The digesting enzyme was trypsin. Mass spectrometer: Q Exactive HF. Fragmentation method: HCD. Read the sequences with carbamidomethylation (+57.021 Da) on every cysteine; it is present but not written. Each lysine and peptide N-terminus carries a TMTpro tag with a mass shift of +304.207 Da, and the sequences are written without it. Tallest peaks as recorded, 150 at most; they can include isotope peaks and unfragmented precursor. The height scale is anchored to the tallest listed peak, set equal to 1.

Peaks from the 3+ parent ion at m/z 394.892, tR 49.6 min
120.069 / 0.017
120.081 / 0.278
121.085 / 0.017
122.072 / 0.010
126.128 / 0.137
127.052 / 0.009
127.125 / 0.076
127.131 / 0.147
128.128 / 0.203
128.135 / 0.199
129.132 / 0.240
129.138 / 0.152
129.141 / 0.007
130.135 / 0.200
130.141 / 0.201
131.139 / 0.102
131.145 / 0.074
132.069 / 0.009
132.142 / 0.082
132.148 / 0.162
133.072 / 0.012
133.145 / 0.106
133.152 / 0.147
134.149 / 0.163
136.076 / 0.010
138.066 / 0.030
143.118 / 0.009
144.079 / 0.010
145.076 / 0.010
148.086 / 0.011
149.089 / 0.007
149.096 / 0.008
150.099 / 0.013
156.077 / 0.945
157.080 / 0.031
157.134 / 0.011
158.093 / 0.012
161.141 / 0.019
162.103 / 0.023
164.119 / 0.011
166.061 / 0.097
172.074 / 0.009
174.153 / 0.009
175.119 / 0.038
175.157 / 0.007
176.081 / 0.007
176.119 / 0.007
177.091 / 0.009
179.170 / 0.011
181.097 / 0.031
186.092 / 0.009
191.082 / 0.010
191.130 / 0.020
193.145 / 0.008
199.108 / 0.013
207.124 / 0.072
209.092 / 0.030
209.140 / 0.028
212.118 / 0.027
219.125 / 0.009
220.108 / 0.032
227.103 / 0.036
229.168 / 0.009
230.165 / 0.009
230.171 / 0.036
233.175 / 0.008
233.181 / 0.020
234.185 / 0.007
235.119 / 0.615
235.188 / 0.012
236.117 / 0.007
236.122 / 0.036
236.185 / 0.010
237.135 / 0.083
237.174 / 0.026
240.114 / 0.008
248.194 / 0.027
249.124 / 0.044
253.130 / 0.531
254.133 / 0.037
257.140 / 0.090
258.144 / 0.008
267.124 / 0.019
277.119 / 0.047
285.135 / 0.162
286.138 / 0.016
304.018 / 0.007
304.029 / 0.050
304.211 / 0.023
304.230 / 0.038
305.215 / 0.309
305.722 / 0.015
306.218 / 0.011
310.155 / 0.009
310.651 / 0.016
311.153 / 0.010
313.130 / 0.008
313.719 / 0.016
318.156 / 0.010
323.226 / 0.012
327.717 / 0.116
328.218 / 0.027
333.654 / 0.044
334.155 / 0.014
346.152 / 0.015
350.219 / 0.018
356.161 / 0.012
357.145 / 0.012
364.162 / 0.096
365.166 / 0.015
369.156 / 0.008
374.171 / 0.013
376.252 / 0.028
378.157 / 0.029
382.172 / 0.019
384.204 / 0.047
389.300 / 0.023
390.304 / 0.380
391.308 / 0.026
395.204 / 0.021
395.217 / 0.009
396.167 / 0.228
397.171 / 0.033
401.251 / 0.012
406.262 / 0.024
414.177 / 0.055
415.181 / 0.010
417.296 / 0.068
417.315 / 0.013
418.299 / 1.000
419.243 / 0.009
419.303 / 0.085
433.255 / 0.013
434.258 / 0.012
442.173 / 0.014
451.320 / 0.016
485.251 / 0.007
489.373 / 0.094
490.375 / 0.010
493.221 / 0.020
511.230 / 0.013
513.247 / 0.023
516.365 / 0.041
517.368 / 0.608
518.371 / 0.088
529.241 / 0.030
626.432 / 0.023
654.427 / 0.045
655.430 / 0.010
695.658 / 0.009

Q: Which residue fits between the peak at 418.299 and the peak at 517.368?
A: The gap comes to 99.069. The residue that fits is valine (V), residue mass 99.068.

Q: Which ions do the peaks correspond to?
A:
m/z 156.077: y1
m/z 253.130: y2
m/z 382.172: y3
m/z 529.241: y4
m/z 333.654: y5²⁺
m/z 418.299: b1
m/z 517.368: b2
m/z 654.427: b3
m/z 327.717: b3²⁺
m/z 401.251: b4²⁺
m/z 138.066: y1-H2O
m/z 235.119: y2-H2O
m/z 364.162: y3-H2O
m/z 511.230: y4-H2O
m/z 390.304: a1
m/z 489.373: a2
m/z 626.432: a3
m/z 199.108: int. EP-CO
m/z 209.092: int. EP-H2O
m/z 209.140: int. VH-CO
m/z 227.103: int. EP
m/z 237.135: int. VH
m/z 249.124: int. FE-CO
m/z 257.140: int. HF-CO
m/z 277.119: int. FE
m/z 285.135: int. HF
m/z 356.161: int. FEP-H2O
m/z 374.171: int. FEP
m/z 384.204: int. VHF
m/z 396.167: int. HFE-H2O
m/z 414.177: int. HFE
m/z 513.247: int. VHFE
m/z 120.081: imm(F)
m/z 305.215: cleaved tag
m/z 126.128: reporter
m/z 127.125: reporter
m/z 127.131: reporter
m/z 128.128: reporter
m/z 128.135: reporter
m/z 129.132: reporter
m/z 129.138: reporter
m/z 129.141: reporter
m/z 130.135: reporter
m/z 130.141: reporter
m/z 131.139: reporter
m/z 131.145: reporter
m/z 132.142: reporter
m/z 132.148: reporter
m/z 133.145: reporter
m/z 133.152: reporter
m/z 134.149: reporter
m/z 121.085: imm(F) M+1
m/z 157.080: y1 M+1
m/z 236.122: y2-H2O M+1
m/z 254.133: y2 M+1
m/z 258.144: int. HF-CO M+1
m/z 286.138: int. HF M+1
m/z 306.218: cleaved tag M+1
m/z 328.218: b3²⁺ M+1
m/z 334.155: y5²⁺ M+1
m/z 365.166: y3-H2O M+1
m/z 391.308: a1 M+1
m/z 397.171: int. HFE-H2O M+1
m/z 415.181: int. HFE M+1
m/z 419.303: b1 M+1
m/z 490.375: a2 M+1
m/z 518.371: b2 M+1
m/z 655.430: b3 M+1

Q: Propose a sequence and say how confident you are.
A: LVHFEPH [98%]

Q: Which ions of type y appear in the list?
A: y1, y2, y3, y4 and y5.

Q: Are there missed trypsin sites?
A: No missed cleavages.

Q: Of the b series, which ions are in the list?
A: b1, b2, b3 and b4.